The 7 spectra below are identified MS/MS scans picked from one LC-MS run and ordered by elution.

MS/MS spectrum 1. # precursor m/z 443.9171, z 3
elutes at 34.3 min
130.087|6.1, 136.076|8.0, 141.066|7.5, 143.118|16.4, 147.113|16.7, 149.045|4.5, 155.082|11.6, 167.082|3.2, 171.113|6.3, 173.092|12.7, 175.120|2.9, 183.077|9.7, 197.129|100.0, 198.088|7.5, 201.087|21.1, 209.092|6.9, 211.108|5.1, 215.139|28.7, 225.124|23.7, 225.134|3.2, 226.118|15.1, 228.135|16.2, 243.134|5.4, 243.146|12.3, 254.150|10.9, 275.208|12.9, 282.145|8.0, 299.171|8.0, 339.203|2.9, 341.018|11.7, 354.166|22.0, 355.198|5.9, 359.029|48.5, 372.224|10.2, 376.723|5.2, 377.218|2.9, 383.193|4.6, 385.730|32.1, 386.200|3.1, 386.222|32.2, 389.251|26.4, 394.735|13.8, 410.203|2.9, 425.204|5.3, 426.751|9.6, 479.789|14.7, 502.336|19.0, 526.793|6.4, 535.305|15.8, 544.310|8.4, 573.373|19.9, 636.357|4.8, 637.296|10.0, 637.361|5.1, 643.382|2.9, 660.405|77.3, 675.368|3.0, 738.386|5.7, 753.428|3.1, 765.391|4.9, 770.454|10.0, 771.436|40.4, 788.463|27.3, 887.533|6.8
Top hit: ELEAVQSAINKK [0.99]
Modified residues: none
Cleavages seen: 10 of 11
Source protein: Titin (Ttn, A2ASS6)
Marked peaks:
130.087|6.1 = y1-NH3, 136.076|8.0 = unknown, 141.066|7.5 = unknown, 143.118|16.4 = internal AV-CO, 147.113|16.7 = y1, 149.045|4.5 = unknown, 155.082|11.6 = unknown, 167.082|3.2 = unknown, 171.113|6.3 = internal AV, 173.092|12.7 = internal EA-CO, 175.120|2.9 = unknown, 183.077|9.7 = internal EA-H2O, 197.129|100.0 = unknown, 198.088|7.5 = unknown, 201.087|21.1 = internal EA, 209.092|6.9 = unknown, 211.108|5.1 = unknown, 215.139|28.7 = a2, 225.124|23.7 = b2-H2O, 225.134|3.2 = unknown, 226.118|15.1 = unknown, 228.135|16.2 = internal VQ, 243.134|5.4 = b2, 243.146|12.3 = internal NK, 254.150|10.9 = unknown, 275.208|12.9 = y2, 282.145|8.0 = unknown, 299.171|8.0 = internal AVQ, 339.203|2.9 = unknown, 341.018|11.7 = unknown, 354.166|22.0 = b3-H2O, 355.198|5.9 = unknown, 359.029|48.5 = unknown, 372.224|10.2 = y3-NH3, 376.723|5.2 = unknown, 377.218|2.9 = unknown, 383.193|4.6 = unknown, 385.730|32.1 = y7-H2O²⁺, 386.200|3.1 = unknown, 386.222|32.2 = y7-NH3²⁺, 389.251|26.4 = y3, 394.735|13.8 = y7²⁺, 410.203|2.9 = unknown, 425.204|5.3 = b4-H2O, 426.751|9.6 = unknown, 479.789|14.7 = y9²⁺, 502.336|19.0 = y4, 526.793|6.4 = unknown, 535.305|15.8 = y10-H2O²⁺, 544.310|8.4 = y10²⁺, 573.373|19.9 = y5, 636.357|4.8 = unknown, 637.296|10.0 = unknown, 637.361|5.1 = unknown, 643.382|2.9 = y6-NH3, 660.405|77.3 = y6, 675.368|3.0 = unknown, 738.386|5.7 = unknown, 753.428|3.1 = unknown, 765.391|4.9 = unknown, 770.454|10.0 = y7-H2O, 771.436|40.4 = y7-NH3, 788.463|27.3 = y7, 887.533|6.8 = y8

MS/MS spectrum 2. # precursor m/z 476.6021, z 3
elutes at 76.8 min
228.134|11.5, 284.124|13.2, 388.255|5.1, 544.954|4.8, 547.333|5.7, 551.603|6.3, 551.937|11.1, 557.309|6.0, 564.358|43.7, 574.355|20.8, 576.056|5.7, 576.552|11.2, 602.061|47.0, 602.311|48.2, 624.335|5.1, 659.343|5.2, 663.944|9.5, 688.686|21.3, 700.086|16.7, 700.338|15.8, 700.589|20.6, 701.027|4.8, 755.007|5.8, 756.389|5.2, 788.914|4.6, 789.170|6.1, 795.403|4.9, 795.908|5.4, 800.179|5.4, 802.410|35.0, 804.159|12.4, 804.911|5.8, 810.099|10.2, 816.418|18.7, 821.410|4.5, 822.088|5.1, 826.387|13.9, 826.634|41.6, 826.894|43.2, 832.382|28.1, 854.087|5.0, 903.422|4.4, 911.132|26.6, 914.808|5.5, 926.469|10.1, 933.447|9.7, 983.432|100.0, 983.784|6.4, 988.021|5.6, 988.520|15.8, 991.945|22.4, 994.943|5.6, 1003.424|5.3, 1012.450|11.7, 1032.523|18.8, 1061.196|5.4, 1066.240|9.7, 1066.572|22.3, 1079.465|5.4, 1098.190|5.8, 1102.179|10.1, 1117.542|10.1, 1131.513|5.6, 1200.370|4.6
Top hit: INIPADMVSVVAAK [0.90]
Modified residues: none
Cleavages seen: 4 of 13
Source protein: Nebulin (Neb, A0A571BF58)
Marked peaks:
228.134|11.5 = b2, 284.124|13.2 = unknown, 388.255|5.1 = y4, 544.954|4.8 = unknown, 547.333|5.7 = unknown, 551.603|6.3 = unknown, 551.937|11.1 = unknown, 557.309|6.0 = unknown, 564.358|43.7 = unknown, 574.355|20.8 = y6, 576.056|5.7 = unknown, 576.552|11.2 = unknown, 602.061|47.0 = unknown, 602.311|48.2 = unknown, 624.335|5.1 = b6, 659.343|5.2 = unknown, 663.944|9.5 = unknown, 688.686|21.3 = unknown, 700.086|16.7 = unknown, 700.338|15.8 = unknown, 700.589|20.6 = unknown, 701.027|4.8 = unknown, 755.007|5.8 = unknown, 756.389|5.2 = unknown, 788.914|4.6 = unknown, 789.170|6.1 = unknown, 795.403|4.9 = unknown, 795.908|5.4 = unknown, 800.179|5.4 = unknown, 802.410|35.0 = unknown, 804.159|12.4 = unknown, 804.911|5.8 = unknown, 810.099|10.2 = unknown, 816.418|18.7 = unknown, 821.410|4.5 = unknown, 822.088|5.1 = unknown, 826.387|13.9 = unknown, 826.634|41.6 = unknown, 826.894|43.2 = unknown, 832.382|28.1 = unknown, 854.087|5.0 = unknown, 903.422|4.4 = unknown, 911.132|26.6 = unknown, 914.808|5.5 = unknown, 926.469|10.1 = unknown, 933.447|9.7 = unknown, 983.432|100.0 = unknown, 983.784|6.4 = unknown, 988.021|5.6 = unknown, 988.520|15.8 = unknown, 991.945|22.4 = unknown, 994.943|5.6 = unknown, 1003.424|5.3 = unknown, 1012.450|11.7 = unknown, 1032.523|18.8 = unknown, 1061.196|5.4 = unknown, 1066.240|9.7 = unknown, 1066.572|22.3 = unknown, 1079.465|5.4 = unknown, 1098.190|5.8 = unknown, 1102.179|10.1 = unknown, 1117.542|10.1 = unknown, 1131.513|5.6 = unknown, 1200.370|4.6 = unknown

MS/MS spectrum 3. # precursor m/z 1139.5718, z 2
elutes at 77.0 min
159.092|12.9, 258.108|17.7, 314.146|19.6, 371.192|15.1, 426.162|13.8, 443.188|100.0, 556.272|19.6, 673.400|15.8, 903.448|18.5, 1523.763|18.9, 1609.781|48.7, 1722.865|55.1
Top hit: NAQEILSDNVYKDDLNWLK [0.90]
Modified residues: none
Cleavages seen: 6 of 18
Source protein: Nebulin (Neb, A0A571BF58)
Marked peaks:
159.092|12.9 = imm(W), 258.108|17.7 = internal QE, 314.146|19.6 = b3, 371.192|15.1 = internal QEI, 426.162|13.8 = b4-NH3, 443.188|100.0 = b4, 556.272|19.6 = b5, 673.400|15.8 = y5, 903.448|18.5 = y7, 1523.763|18.9 = unknown, 1609.781|48.7 = y13, 1722.865|55.1 = y14

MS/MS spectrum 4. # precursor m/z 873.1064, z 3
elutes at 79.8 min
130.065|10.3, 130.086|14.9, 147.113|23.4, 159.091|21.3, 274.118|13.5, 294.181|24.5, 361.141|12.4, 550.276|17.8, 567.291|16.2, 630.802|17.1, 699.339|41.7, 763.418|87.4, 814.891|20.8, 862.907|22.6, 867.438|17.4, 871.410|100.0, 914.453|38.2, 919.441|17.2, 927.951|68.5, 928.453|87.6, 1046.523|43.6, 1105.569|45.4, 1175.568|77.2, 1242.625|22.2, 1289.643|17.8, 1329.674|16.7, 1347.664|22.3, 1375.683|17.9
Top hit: ERENAVFTVELSHDNIPVSWFK [0.99]
Modified residues: none
Cleavages seen: 10 of 21
Source protein: Titin (Ttn, A2ASS6)
Marked peaks:
130.065|10.3 = unknown, 130.086|14.9 = y1-NH3, 147.113|23.4 = y1, 159.091|21.3 = imm(W), 274.118|13.5 = internal SW, 294.181|24.5 = y2, 361.141|12.4 = unknown, 550.276|17.8 = unknown, 567.291|16.2 = y4, 630.802|17.1 = unknown, 699.339|41.7 = b6, 763.418|87.4 = y6, 814.891|20.8 = unknown, 862.907|22.6 = unknown, 867.438|17.4 = precursor-NH3³⁺, 871.410|100.0 = b15²⁺, 914.453|38.2 = unknown, 919.441|17.2 = b16-NH3²⁺, 927.951|68.5 = b16²⁺, 928.453|87.6 = b16²⁺ M+1, 1046.523|43.6 = b9, 1105.569|45.4 = y9, 1175.568|77.2 = b10, 1242.625|22.2 = y10, 1289.643|17.8 = unknown, 1329.674|16.7 = unknown, 1347.664|22.3 = unknown, 1375.683|17.9 = b12

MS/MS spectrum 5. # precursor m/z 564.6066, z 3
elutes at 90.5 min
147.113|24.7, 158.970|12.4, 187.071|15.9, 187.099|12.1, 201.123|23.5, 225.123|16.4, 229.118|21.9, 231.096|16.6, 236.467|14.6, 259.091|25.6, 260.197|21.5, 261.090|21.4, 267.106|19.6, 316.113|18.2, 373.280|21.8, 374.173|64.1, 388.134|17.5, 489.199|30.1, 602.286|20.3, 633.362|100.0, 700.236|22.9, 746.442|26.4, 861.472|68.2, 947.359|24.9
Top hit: GSGEEEEIDIMELLK [0.90]
Modified residues: none
Cleavages seen: 6 of 14
Source protein: Titin (Ttn, A2ASS6)
Marked peaks:
147.113|24.7 = y1, 158.970|12.4 = unknown, 187.071|15.9 = internal GE, 187.099|12.1 = unknown, 201.123|23.5 = internal ID-CO, 225.123|16.4 = unknown, 229.118|21.9 = internal ID, 231.096|16.6 = internal EE-CO, 236.467|14.6 = unknown, 259.091|25.6 = internal EE, 260.197|21.5 = y2, 261.090|21.4 = internal ME, 267.106|19.6 = unknown, 316.113|18.2 = internal GEE, 373.280|21.8 = y3, 374.173|64.1 = internal IME, 388.134|17.5 = internal EEE, 489.199|30.1 = internal DIME, 602.286|20.3 = unknown, 633.362|100.0 = y5, 700.236|22.9 = b7-H2O, 746.442|26.4 = y6, 861.472|68.2 = y7, 947.359|24.9 = unknown

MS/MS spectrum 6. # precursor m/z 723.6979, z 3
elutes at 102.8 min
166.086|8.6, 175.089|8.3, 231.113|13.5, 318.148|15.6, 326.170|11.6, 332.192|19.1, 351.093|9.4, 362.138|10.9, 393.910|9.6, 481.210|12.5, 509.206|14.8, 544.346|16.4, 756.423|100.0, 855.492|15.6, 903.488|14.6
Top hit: VM[Oxidation]DFVTDLEFTVPDLVQGK [0.90]
Modified residues: oxidation on M2
Cleavages seen: 6 of 18
Source protein: Titin (Ttn, A2ASS6)
Marked peaks:
166.086|8.6 = unknown, 175.089|8.3 = unknown, 231.113|13.5 = unknown, 318.148|15.6 = unknown, 326.170|11.6 = internal PDL, 332.192|19.1 = y3, 351.093|9.4 = unknown, 362.138|10.9 = b3, 393.910|9.6 = unknown, 481.210|12.5 = a4, 509.206|14.8 = b4, 544.346|16.4 = y5, 756.423|100.0 = y7, 855.492|15.6 = y8, 903.488|14.6 = unknown

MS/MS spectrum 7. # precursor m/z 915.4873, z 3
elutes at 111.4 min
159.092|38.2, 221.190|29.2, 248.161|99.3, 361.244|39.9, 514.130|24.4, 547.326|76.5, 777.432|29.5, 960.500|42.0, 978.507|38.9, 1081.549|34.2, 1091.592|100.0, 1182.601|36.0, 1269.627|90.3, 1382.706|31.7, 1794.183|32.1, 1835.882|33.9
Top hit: KYSVWIGGSILASLSTFQQMWITK [0.90]
Modified residues: none
Cleavages seen: 10 of 23
Source protein: Actin, alpha skeletal muscle (Acta1, P68134)
Marked peaks:
159.092|38.2 = imm(W), 221.190|29.2 = unknown, 248.161|99.3 = y2, 361.244|39.9 = y3, 514.130|24.4 = unknown, 547.326|76.5 = y4, 777.432|29.5 = b6, 960.500|42.0 = b9-H2O, 978.507|38.9 = b9, 1081.549|34.2 = y8, 1091.592|100.0 = b10, 1182.601|36.0 = y9, 1269.627|90.3 = y10, 1382.706|31.7 = y11, 1794.183|32.1 = unknown, 1835.882|33.9 = unknown

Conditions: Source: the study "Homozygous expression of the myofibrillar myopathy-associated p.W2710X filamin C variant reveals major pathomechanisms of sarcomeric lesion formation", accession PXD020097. The sample under study is from Mus musculus. The study examines homozygous knock-in mice carrying the myofibrillar myopathy-associated filamin C p.W2711X truncation to uncover mechanisms of sarcomeric lesion formation. Type I and type II fibers were laser-microdissected from soleus muscle of homozygous and wild-type mice and compared by label-free spectral-counting proteomics. Protein cleavage by trypsin. Data were collected on Q Exactive.